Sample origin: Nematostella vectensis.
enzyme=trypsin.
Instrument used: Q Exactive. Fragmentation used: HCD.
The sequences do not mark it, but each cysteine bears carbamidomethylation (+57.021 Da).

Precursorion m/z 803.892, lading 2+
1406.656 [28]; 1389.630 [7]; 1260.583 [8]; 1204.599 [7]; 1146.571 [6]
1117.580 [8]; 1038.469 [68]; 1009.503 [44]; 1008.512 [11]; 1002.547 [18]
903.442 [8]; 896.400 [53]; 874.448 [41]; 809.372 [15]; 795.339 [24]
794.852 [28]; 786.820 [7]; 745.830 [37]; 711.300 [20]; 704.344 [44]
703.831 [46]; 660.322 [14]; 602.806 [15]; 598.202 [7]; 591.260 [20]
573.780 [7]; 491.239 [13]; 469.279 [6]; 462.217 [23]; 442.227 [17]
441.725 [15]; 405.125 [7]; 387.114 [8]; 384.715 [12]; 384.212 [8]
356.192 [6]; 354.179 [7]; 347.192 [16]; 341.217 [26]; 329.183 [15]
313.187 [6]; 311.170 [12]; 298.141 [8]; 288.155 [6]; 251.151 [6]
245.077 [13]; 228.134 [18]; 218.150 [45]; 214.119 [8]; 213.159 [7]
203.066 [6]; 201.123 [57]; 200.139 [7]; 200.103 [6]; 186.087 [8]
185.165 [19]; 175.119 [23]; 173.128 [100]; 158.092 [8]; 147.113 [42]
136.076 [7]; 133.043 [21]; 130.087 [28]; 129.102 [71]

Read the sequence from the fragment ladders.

From precursor m/z 803.892 and charge 2+, the neutral mass comes to 1605.769 Da.

y series from the C-terminal end, starting value H2O + H+ (19.018):
y1 147.113: +128.095 = K
y2 218.150: +71.037 = A
y3 347.192: +129.042 = E
y4 462.217: +115.025 = D
y5 591.260: +129.043 = E
y6 704.344: +113.084 = L/I
y8 874.448: +170.104 = maybe A + V, or G + L/I; order not shown
y9 1002.547: +128.099 = K
y10 1117.580: +115.033 = D
y11 1204.599: +87.019 = S
y13 1406.656: +202.057 = maybe D + S; order not shown
Remainder from the last y ion to MH+: 200.12 = maybe L/I + S, or T + V; order not shown

b ions: N-terminus first, starting mass one proton (1.007):
b2 201.123: +200.116 = maybe L/I + S, or T + V; order not shown
b3 288.155: +87.032 = S
b 903.442: +615.287 = a stretch of undetermined residues
b 1260.583: +357.141 = a stretch of undetermined residues
b 1389.630: +129.047 = E
(MH+ - H2O) less the final b ion: 199.14 = maybe A + K; order not shown

Given the precursor mass, the b ion at 288.155 and the y ion at 1204.599 break bonds that are 115.03 apart: D

Sequence with mass gaps: <200.116>SDSDK<170.104>LEDEAK. L = Leu or Ile.

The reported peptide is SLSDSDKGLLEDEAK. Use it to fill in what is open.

200.116: SL, 200.116 by calculation
170.104: GL, 170.106 by calculation
Calculated mass 1605.773 Da; observed 1605.769 Da.

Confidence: 99%
Annotated peaks:
- 147.113: y1
- 218.150: y2
- 347.192: y3
- 462.217: y4
- 591.260: y5
- 704.344: y6
- 874.448: y8
- 1002.547: y9
- 1117.580: y10
- 1204.599: y11
- 602.806: y11++
- 660.322: y12++
- 1406.656: y13
- 703.831: y13++
- 201.123: b2
- 288.155: b3
- 903.442: b9
- 1260.583: b12
- 1389.630: b13
- 129.102: y1-H2O
- 130.087: y1-NH3
- 200.139: y2-H2O
- 329.183: y3-H2O
- 173.128: a2
- 203.066: SD internal
- 245.077: ED internal
- 405.125: SDSD internal